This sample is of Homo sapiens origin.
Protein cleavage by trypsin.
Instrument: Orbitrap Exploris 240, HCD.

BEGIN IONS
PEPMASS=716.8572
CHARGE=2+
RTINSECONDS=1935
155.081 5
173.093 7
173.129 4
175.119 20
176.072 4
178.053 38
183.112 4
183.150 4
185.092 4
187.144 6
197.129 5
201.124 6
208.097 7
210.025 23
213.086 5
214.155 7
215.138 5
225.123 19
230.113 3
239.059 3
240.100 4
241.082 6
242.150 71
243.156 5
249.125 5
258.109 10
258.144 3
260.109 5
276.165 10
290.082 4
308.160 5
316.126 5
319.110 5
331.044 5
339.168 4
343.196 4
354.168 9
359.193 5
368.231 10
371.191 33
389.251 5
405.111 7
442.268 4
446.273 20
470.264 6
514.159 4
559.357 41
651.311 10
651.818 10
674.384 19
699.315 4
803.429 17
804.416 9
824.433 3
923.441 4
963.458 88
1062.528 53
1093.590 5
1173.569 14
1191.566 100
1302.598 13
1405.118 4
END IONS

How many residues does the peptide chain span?
It has 12 residues.

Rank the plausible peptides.
  LQEVC(+57.02)EDLGITR | 99%

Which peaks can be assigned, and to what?
y1 at 175.119, int(IT-CO) at 187.144, int(IT-H2O) at 197.129, a2 at 214.155, int(IT) at 215.138, b2-NH3 at 225.123, int(QE-CO) at 230.113, int(QE-H2O) at 240.100, b2 at 242.150, int(QE) at 258.109, y2 at 276.165, int(C(+57.02)E) at 290.082, a3 at 343.196, b3-NH3 at 354.168, b3 at 371.191, y3 at 389.251, int(C(+57.02)ED) at 405.111, a4 at 442.268, y4 at 446.273, b4 at 470.264, y5 at 559.357, y11-H2O++ at 651.311, y11-H2O++ isotope at 651.818, y6 at 674.384, y7 at 803.429, y8 at 963.458, y9 at 1062.528, y10-H2O at 1173.569, y10 at 1191.566, y11-NH3 at 1302.598

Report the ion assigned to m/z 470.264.
At m/z 470.264 the ion is b4, which denotes the first 4 residues (LQEV), charge 1+.

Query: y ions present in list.
y1, y2, y3, y4, y5, y6, y7, y8, y9 and y10.

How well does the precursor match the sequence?
theoretical_mz=716.8587; error=-2.0 ppm.

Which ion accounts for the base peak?
Ion: y10. m/z: 1191.566. Corresponds to the last 10 residues (EVCEDLGITR), charge 1+.